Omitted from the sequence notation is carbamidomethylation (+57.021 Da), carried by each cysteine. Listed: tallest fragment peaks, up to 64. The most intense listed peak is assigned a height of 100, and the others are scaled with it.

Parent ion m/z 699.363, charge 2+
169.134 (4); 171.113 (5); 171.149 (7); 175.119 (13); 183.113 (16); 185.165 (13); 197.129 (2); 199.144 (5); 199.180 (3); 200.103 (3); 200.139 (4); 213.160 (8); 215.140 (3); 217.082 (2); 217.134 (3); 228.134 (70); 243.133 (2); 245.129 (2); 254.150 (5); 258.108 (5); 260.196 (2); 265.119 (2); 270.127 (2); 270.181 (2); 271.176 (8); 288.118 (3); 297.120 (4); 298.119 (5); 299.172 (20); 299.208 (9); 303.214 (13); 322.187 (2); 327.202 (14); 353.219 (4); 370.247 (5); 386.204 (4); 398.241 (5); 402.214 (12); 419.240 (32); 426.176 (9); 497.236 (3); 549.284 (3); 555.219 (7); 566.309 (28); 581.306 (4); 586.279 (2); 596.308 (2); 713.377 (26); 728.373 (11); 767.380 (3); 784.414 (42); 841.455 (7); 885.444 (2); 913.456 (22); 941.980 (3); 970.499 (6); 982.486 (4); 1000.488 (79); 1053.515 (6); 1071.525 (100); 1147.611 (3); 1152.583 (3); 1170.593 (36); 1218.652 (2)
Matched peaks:
internal-AV 171.113
internal-VV-28 171.149
y1 175.119
internal-VV 199.144
a3 200.139
internal-SE 217.082
internal-FP-28 217.134
b3 228.134
internal-FP 245.129
internal-AVV 270.181
internal-ASE 288.118
a4 299.208
y2 322.187
b4 327.202
a5 370.247
b5 398.241
y3-17 402.214
y3 419.240
y4-17 549.284
y4 566.309
b7-18 596.308
y5 713.377
y6-17 767.380
y6 784.414
y7 913.456
y8-18 982.486
y8 1000.488
y9-18 1053.515
y9 1071.525
y10-18 1152.583
y10 1170.593
Peptide matches:
#1 GAVVASEAFFPFR, 99%
PTMs: none | Formula: C67H96N16O17 | Calculated mass: 1396.7139 Da | Explained intensity: 74% | Bond coverage: 10 of 12 | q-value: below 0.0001 | Taxon: Aquifex aeolicus | Order not shown by the fragments: G1-V3

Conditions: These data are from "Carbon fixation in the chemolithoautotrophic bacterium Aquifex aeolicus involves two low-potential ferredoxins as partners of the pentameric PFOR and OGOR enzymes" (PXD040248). Organism of origin: Aquifex aeolicus. Conditions of this sample: strain: VF5; material: cells; medium: SME mineral medium with thiosulfate under H2/CO2; time: late exponential phase; extract: total protein extract (5% SDS), S-Trap digestion. Peptides were generated by digestion with trypsin. Peptides were fragmented with HCD and the spectra were recorded on Q Exactive.